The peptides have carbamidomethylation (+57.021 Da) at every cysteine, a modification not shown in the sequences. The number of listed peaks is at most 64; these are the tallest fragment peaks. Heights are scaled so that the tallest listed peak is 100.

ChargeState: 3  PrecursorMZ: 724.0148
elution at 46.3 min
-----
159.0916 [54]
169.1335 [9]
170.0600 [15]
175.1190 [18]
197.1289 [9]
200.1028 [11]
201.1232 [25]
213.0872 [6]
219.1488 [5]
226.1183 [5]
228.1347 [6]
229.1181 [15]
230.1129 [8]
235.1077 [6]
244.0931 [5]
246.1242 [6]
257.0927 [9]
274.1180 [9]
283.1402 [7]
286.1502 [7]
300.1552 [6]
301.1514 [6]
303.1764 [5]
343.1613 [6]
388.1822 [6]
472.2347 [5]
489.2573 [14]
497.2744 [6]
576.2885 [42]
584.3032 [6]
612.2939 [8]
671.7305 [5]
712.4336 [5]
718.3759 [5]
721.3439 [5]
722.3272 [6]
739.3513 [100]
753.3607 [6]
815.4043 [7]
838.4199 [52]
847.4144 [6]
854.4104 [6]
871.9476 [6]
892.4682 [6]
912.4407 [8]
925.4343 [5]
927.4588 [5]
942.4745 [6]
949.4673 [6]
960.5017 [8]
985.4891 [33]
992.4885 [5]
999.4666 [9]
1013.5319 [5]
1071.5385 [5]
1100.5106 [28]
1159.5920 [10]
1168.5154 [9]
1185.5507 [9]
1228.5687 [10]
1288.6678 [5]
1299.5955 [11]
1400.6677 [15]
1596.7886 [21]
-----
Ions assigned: {"175.12": "y(1) +R", "303.18": "y(2) +Q", "489.26": "y(3) +W", "576.29": "y(4) +S", "739.35": "y(5) +Y", "838.42": "y(6) +V", "985.49": "y(7) +F", "1100.51": "y(8) +D", "1228.57": "y(9) +Q", "1299.60": "y(10) +A", "1400.67": "y(11) +T", "1596.79": "y(13) +PV", "992.49": "y(17)^2", "274.12": "b(2) +WS", "942.47": "b(9)", "1185.55": "b(11) +QD", "286.15": "y(2)-NH3", "472.23": "y(3)-NH3", "721.34": "y(5)-H2O", "722.33": "y(5)-NH3", "753.36": "b(7)-NH3", "854.41": "b(8)-NH3", "925.43": "b(9)-NH3", "1168.52": "b(11)-NH3", "246.12": "a(2)", "169.13": "int. PV-CO", "197.13": "int. PV", "200.10": "int. AQ", "201.12": "int. VT", "244.09": "int. QD", "301.15": "int. N[Deamidated]GK", "388.18": "int. SN[Deamidated]GK", "497.27": "int. PVTAQ", "612.29": "int. PVTAQD", "159.09": "Imm-W"}
Putative peptide: WSN[Deamidated]GKPVTAQDFVYSWQR
Confidence in the match: high
Other candidates: n/a
Theoretical neutral mass: 2169.0280 Da; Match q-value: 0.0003; Measured neutral mass: 2169.023 Da; Order taken from the database: N3-K5, P6-V7

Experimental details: Digestion of the proteins employed trypsin. Instrument: Q Exactive HF; fragmentation: HCD.